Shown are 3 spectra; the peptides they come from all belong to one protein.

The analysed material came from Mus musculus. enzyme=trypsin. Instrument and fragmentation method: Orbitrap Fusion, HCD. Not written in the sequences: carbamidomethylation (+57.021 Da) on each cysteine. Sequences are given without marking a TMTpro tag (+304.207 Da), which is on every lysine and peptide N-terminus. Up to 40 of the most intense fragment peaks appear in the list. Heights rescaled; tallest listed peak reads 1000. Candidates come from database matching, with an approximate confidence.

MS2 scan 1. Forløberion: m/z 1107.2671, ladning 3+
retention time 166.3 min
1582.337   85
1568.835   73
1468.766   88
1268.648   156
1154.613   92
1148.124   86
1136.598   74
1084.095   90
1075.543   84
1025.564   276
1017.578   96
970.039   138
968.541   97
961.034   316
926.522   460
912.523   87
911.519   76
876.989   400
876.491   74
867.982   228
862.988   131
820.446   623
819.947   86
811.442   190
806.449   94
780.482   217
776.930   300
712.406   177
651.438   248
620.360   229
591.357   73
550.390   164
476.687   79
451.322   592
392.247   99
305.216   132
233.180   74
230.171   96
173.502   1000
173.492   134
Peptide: SLDKENQESLVSLNEGGMETVK
Estimated confidence: 0.99
Matched peaks: intact tag 305.216, b1 392.247, y1 451.322, y2 550.390, b5(2+) 591.357, b3 620.360, y3 651.438, b7(2+) 712.406, b8(2+) 776.930, y4 780.482, b9-H2O(2+) 811.442, b9(2+) 820.446, b10-H2O(2+) 867.982, b10(2+) 876.989, y5 911.519, y5 isotope 912.523, b11(2+) 926.522, b12-H2O(2+) 961.034, y6 968.541, b12(2+) 970.039, b13-H2O(2+) 1017.578, y7 1025.564, y8-H2O 1136.598, b15(2+) 1148.124, y8 1154.613, y9 1268.648, y11 1468.766

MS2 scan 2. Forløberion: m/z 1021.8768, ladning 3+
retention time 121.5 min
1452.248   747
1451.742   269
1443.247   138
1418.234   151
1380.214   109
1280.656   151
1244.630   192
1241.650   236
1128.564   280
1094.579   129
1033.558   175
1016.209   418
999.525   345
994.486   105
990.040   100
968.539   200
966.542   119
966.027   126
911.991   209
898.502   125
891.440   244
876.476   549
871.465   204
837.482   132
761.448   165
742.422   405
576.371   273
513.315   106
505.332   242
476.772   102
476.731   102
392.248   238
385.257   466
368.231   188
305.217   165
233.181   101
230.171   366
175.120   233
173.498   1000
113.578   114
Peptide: SLAGQDQEEQKLEQETQQPLR
Estimated confidence: 0.99
Matched peaks: y1 175.120, intact tag 305.217, y3-NH3 368.231, y3 385.257, b1 392.248, b2 505.332, y4 513.315, b3 576.371, y6 742.422, b5 761.448, y11(2+) 837.482, y7 871.465, b6 876.476, b11(2+) 911.991, y13(2+) 966.027, b12(2+) 968.539, y8 999.525, prec-NH3(3+) 1016.209, y15(2+) 1094.579, y9 1128.564, y10 1241.650, y18(2+) 1244.630, b19-NH3(2+) 1380.214

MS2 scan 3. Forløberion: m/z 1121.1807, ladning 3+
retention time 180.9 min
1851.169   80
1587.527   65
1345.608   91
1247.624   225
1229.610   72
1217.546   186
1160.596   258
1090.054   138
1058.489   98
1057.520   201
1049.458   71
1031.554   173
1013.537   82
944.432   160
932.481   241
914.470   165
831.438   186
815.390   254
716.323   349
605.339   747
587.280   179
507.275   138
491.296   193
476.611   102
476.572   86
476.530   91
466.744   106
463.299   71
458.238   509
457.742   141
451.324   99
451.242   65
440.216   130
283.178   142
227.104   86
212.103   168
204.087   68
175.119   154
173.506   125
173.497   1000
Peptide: WNPETVESPGGVEDSQQCLEVEEGPER
Estimated confidence: 0.90
Matched peaks: y1 175.119, internal-NP 212.103, internal-PE 227.104, internal-PGGVE 440.216, y4 458.238, a1 463.299, b1 491.296, y5 587.280, b2 605.339, y6 716.323, y7 815.390, b4 831.438, b5-H2O 914.470, b5 932.481, y8 944.432, b6-H2O 1013.537, b6 1031.554, y19-NH3(2+) 1049.458, y9 1057.520, b7 1160.596, y10 1217.546, b8-H2O 1229.610, b8 1247.624, y11 1345.608

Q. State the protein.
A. Nestin (Nes, Q6P5H2).